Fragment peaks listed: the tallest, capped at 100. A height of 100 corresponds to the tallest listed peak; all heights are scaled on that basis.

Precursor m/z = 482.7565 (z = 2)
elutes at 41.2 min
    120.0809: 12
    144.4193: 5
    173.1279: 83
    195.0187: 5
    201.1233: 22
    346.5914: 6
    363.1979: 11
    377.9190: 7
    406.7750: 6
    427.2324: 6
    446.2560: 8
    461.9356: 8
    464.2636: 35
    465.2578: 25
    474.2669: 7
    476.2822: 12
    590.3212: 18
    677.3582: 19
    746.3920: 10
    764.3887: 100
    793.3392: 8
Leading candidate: SLSSNITSR
Conf.: 0.99
Molecular formula: C38H69N13O16
Monoisotopic mass: 963.4985 Da
Error: -0.1 ppm
Cleavages seen: 5 of 8
Interpreted peaks: y7 at 764.3887 | a2 at 173.1279 | b2 at 201.1233 | y6 at 677.3582 | y5 at 590.3212 | y4 at 476.2822 | y3 at 363.1979

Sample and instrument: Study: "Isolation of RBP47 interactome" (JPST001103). The sample was obtained from Arabidopsis thaliana. The protease here was trypsin. MS used: LTQ Orbitrap.